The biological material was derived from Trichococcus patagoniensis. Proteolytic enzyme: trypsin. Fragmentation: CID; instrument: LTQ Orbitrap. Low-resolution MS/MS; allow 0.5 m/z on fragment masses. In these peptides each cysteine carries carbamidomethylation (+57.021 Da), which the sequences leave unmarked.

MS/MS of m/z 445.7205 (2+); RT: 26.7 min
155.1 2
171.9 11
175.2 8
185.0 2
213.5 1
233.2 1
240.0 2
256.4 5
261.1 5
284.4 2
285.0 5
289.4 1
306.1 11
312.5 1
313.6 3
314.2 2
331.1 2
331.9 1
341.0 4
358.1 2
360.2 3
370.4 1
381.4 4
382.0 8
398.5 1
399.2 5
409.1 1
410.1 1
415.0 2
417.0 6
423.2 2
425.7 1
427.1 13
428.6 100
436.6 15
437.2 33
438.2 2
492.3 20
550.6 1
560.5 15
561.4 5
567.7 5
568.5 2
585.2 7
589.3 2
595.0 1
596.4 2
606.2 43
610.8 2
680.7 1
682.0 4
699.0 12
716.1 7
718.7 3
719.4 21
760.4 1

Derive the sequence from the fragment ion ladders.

Precursor record: m/z 445.7205 | charge 2+ | neutral mass 889.426 Da.

y series, read from the C-terminus, starting from water plus a proton (19.018):
y1 175.2: +156.2 = R
y2 306.1: +130.9 = M
y3 492.3: +186.2 = W
y4 606.2: +113.9 = N
y5 719.4: +113.2 = L/I
From the final y ion to the full peptide (MH+): 171.0 = tentatively G + N, order unknown

Starting from a proton (1.007), the b series reads from the N-terminus:
b2 171.9: +170.9 = tentatively G + N, order unknown
b3 285.0: +113.1 = L/I
b4 399.2: +114.2 = N
b5 585.2: +186.0 = W
b6 716.1: +130.9 = M
Gap between the last b ion and the whole peptide (MH+, less water): 156.3 = R

What the steps support is [gap 170.9]LNWMR; they leave the rest open. Each L may be isoleucine.

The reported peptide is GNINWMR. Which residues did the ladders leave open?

170.9: GN, 171.064 by calculation
Its calculated mass is 889.423 Da, and the precursor gives 889.426.

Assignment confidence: very high
Annotated peaks:
y4 606.2
y5 719.4
y3 492.3
precursor-H2O++ 436.6
y2 306.1
b2 171.9
b4-NH3 382.0
y1 175.2
b6 716.1
b5 585.2
b3 285.0
b4 399.2
y5++ 360.2